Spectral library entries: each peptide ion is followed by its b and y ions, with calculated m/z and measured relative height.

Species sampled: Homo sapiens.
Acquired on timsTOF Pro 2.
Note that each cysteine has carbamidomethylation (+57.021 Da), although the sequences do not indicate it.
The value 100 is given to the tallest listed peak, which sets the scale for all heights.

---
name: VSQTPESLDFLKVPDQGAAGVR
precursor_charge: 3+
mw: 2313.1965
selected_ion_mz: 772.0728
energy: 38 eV
mz: [416.2140,530.3045,549.3067,605.8488,658.3631,673.3535,679.3830,771.4141,773.3900,793.4385,870.4428,901.4758,950.0021,957.4524,969.5112,1000.5260,1108.0713,1210.6903]
intensity: [44,44,43,39,9,59,41,14,21,46,69,29,100,36,11,38,39,31]
assignment: ["b4","y6","y11^2","y12^2","y7","b12^2","y13^2","b14^2","y8","y15^2","y9","y17^2","y18^2","b9","y10","y19^2","y21^2","y12"]

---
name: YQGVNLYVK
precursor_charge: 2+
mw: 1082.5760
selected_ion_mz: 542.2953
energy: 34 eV
mz: [246.1812,292.1292,349.1506,409.2445,448.2191,522.3286,562.2620,636.3715,675.3461,735.4399,792.4614,838.4094,920.5200]
intensity: [9,26,22,19,35,27,9,20,4,18,100,8,25]
assignment: ["y2","b2","b3","y3","b4","y4","b5","y5","b6","y6","y7","b7","y8"]

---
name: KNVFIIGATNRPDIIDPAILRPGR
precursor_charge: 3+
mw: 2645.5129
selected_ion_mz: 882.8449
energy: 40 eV
mz: [243.1452,329.1932,342.2136,440.2798,489.2820,602.3661,610.8773,715.4501,770.4357,772.4716,794.9677,826.9778,851.9892,879.5523,884.4912,938.0316,944.5564,966.5423,994.5792,1023.0844,1025.0782,1079.6263,1107.6633,1153.1606,1159.6708,1202.6948,1214.7004,1220.7473,1259.7163,1426.7802]
intensity: [32,27,61,100,36,52,54,30,67,36,39,53,34,18,30,44,30,58,25,25,25,55,21,62,25,67,4,32,40,18]
assignment: ["b2","y3","b3","y8^2","b4","b5","y11^2","b6","b14^2","b7","y14^2","b15^2","y15^2","y8","b16^2","y17^2","b9","y18^2","y9","y19^2","b19^2","y20^2","y10","y21^2","b21^2","y22^2","b11","y11","y23^2","b13"]

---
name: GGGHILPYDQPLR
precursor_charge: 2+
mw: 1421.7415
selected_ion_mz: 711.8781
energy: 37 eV
mz: [309.1306,422.2146,513.3143,535.2987,791.4046,888.4574,1001.5414,1038.5004,1114.6255,1135.5531]
intensity: [49,100,53,35,25,65,65,93,40,8]
assignment: ["b4","b5","y4","b6","y6","y7","y8","b10","y9","b11"]

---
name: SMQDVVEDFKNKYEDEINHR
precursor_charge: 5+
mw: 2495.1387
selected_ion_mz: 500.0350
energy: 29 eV
mz: [392.1908,426.2208,462.1653,539.3049,561.2337,659.3127,660.3021,668.3475,723.3602,783.3744,796.8944,854.4079,912.4170,918.9292,1075.4803,1075.5111,1203.5753,1317.6182]
intensity: [54,66,33,69,44,96,8,65,57,100,78,65,58,70,64,56,62,37]
assignment: ["y6^2","y3","b4","y4","b5","y10^2","b6","y5","y11^2","y6","y12^2","y13^2","y7","y14^2","y8","y17^2","y9","y10"]

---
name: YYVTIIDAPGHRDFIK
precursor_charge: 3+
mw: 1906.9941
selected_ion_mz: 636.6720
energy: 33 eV
mz: [327.1339,407.2653,426.2024,485.2669,520.7855,527.2500,578.2989,634.8409,640.3341,678.3933,691.3830,693.8619,741.9068,751.3754,791.4410,815.4523,868.4451,872.4737,872.9727,969.5265,1040.5636,1155.5906,1268.6746,1482.8064]
intensity: [40,3,28,58,40,28,100,60,18,33,39,18,66,32,85,15,26,12,41,40,22,22,28,7]
assignment: ["b2","y3","b3","y8^2","y9^2","b4","y10^2","y11^2","b5","y5","y12^2","b12^2","y13^2","b13^2","y14^2","y6","b7","y7","y15^2","y8","y9","y10","y11","y13"]

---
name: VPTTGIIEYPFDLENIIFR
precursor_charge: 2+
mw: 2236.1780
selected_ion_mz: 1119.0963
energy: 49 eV
mz: [322.1874,399.2238,435.2714,456.2453,569.3293,662.3984,682.4134,811.4560,904.5251,974.5193,1263.6732,1426.7366,1555.7792]
intensity: [71,31,62,82,48,29,78,100,24,9,43,64,66]
assignment: ["y2","b4","y3","b5","b6","y5","b7","b8","y7","b9","y10","y11","y12"]

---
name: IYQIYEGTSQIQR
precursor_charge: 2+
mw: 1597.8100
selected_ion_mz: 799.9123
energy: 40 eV
mz: [277.1547,405.2133,416.2616,518.2973,544.3202,631.3522,681.3607,732.3999,789.4213,810.4033,918.4639,968.4724,1055.5044,1081.5272,1194.6113,1322.6699,1424.7056,1485.7333]
intensity: [28,53,62,14,19,25,14,29,75,58,89,50,34,100,63,24,19,24]
assignment: ["b2","b3","y3","b4","y4","y5","b5","y6","y7","b6","y8","b8","b9","y9","y10","y11","b12","y12"]

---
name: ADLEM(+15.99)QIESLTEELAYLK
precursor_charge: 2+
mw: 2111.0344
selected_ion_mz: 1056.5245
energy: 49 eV
mz: [260.1969,300.1554,423.2602,429.1980,494.2973,576.2334,607.3813,704.2920,736.4240,817.3760,865.4666,946.4186,966.5142,1033.4507,1079.5983,1146.5347,1166.6304,1247.5824,1295.6730,1408.7570,1536.8156]
intensity: [71,33,64,53,33,63,36,100,27,27,46,27,63,39,34,31,47,42,60,34,14]
assignment: ["y2","b3","y3","b4","y4","b5","y5","b6","y6","b7","y7","b8","y8","b9","y9","b10","y10","b11","y11","y12","y13"]

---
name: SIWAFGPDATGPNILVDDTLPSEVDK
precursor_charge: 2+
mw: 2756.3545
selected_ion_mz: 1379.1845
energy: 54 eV
mz: [361.2082,605.3082,674.3356,787.4196,945.4465,1003.4942,1103.5156,1118.5211,1200.5684,1217.5896]
intensity: [41,59,93,65,39,32,74,100,7,35]
assignment: ["y3","b5","y6","y7","b9","y9","b11","y10","b12","y11"]

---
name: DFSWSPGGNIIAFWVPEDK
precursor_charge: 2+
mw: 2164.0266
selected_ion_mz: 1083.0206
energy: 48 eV
mz: [350.1347,488.2351,536.2140,587.3035,623.2460,773.3828,777.3203,834.3417,920.4512,948.3846,991.4883,1061.4686,1104.5724,1174.5527,1245.5898,1388.7208,1392.6583,1542.7952,1677.8060]
intensity: [46,100,49,71,34,80,33,43,67,9,65,57,60,31,47,50,58,63,45]
assignment: ["b3","y4","b4","y5","b5","y6","b7","b8","y7","b9","y8","b10","y9","b11","b12","y12","b13","y14","b15"]